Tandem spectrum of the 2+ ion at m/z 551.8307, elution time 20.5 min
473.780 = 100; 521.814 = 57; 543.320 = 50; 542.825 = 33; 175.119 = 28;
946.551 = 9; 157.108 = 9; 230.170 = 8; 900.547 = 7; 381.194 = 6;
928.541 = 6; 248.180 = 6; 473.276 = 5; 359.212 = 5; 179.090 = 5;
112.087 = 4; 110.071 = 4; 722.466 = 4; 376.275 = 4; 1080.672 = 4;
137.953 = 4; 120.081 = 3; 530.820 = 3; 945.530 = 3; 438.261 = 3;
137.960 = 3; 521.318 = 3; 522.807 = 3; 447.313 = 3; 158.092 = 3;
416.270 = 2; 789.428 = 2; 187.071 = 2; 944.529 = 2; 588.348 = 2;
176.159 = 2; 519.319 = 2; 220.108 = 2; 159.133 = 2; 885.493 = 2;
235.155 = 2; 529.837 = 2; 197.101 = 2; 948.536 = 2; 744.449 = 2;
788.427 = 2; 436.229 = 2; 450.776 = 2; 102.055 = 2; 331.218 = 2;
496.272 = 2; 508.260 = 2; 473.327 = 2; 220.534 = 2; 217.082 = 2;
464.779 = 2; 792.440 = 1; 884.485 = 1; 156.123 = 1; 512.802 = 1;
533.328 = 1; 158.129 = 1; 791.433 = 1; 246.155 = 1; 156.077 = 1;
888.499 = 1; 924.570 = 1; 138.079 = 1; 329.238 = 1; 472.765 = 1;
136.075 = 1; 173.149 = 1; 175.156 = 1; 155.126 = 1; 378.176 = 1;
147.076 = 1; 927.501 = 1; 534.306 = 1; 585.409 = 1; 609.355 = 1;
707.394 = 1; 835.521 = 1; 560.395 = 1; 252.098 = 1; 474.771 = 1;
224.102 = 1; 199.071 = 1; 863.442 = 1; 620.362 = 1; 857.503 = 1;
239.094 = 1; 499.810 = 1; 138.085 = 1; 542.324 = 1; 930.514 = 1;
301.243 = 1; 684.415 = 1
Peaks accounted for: none made
ID: no peptide assigned

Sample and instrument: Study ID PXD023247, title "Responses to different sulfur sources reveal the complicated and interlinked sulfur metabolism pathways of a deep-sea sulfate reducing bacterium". The sample originates from Oceanidesulfovibrio marinus. Sample conditions: run type: fraction series; strain: CS1; material: cells. Proteins were digested with trypsin. Acquired on Q Exactive Plus with HCD.